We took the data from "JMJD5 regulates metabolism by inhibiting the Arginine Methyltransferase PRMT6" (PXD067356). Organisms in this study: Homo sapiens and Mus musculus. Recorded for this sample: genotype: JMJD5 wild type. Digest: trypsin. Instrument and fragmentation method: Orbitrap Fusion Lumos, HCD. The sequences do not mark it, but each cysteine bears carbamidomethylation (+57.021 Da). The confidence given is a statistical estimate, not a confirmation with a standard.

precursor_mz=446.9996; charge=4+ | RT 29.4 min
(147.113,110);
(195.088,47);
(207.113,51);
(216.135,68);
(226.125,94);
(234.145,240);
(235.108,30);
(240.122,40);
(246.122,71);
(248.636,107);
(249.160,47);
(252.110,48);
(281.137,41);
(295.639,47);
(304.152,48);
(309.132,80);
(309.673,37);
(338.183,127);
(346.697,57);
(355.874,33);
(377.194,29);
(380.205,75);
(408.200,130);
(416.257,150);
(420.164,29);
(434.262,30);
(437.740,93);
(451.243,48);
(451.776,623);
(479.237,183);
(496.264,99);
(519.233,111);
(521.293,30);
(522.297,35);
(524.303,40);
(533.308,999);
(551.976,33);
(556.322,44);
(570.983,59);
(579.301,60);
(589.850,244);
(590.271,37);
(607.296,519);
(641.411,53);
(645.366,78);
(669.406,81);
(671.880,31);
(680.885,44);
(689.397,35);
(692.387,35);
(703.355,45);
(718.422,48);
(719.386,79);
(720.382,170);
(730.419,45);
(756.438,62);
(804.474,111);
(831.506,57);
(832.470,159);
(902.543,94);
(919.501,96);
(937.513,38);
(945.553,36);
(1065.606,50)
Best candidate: GGGHVAQIYAIRQSISK
Reliability: 99%
Modified residues: none
Precursor error: -0.0 ppm
Bonds covered: 11 of 16
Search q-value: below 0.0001
Fragment annotation:
147.113,y1+
195.088,internal GH
207.113,internal YA-CO
216.135,y2-H2O+
234.145,y2+
235.108,internal YA
240.122,b6++
252.110,internal GGH
281.137,a4+
295.639,b7-NH3++
304.152,b7++
309.132,b4+
355.874,y9+++
380.205,a5+
408.200,b5+
416.257,y7++
434.262,y4+
451.243,b13+++
451.776,y8++
479.237,b6+
524.303,y9-H2O++
533.308,y9++
579.301,a7+
589.850,y10++
590.271,b7-NH3+
607.296,b7+
645.366,y11-NH3++
680.885,y12-NH3++
689.397,y12++
692.387,a8+
703.355,b8-NH3+
718.422,y6+
720.382,b8+
730.419,y13-NH3++
831.506,y7+
902.543,y8+
1065.606,y9+